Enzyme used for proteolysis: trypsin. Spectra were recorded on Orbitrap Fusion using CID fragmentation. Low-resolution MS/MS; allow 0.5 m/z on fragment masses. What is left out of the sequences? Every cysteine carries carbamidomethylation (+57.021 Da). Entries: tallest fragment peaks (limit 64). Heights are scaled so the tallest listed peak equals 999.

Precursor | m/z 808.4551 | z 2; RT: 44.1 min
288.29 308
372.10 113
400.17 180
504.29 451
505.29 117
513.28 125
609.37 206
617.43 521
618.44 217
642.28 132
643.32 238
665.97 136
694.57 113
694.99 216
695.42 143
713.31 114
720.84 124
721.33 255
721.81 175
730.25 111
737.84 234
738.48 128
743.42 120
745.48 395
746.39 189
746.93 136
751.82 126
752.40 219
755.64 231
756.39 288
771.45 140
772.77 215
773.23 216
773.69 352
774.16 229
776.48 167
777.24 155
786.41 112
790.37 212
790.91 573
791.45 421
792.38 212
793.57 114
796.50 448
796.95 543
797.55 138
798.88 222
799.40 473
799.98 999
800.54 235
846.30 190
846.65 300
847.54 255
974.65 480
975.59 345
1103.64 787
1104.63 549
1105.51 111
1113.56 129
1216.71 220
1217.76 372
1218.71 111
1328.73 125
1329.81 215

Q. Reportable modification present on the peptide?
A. Nope.

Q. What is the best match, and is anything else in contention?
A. ASQLLEQTKLSELR, 0.99

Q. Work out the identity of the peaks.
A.
- y2, 288.29
- b4, 400.17
- y4, 504.29
- y4 isotope, 505.29
- b5, 513.28
- y5, 617.43
- y5 isotope, 618.44
- b6, 642.28
- y6, 745.48
- y6 isotope, 746.39
- b7-H2O, 752.40
- y13 2+, 773.23
- parent-H2O 2+, 799.40
- y7, 846.65
- y8, 974.65
- y8 isotope, 975.59
- y9, 1103.64
- y9 isotope, 1104.63
- y10, 1216.71
- b12, 1328.73
- y11, 1329.81

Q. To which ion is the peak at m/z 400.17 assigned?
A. m/z 400.17 corresponds to b4, i.e. the first 4 residues (ASQL), charge 1+.

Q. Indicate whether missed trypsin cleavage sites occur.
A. Uncut after K9; total 1.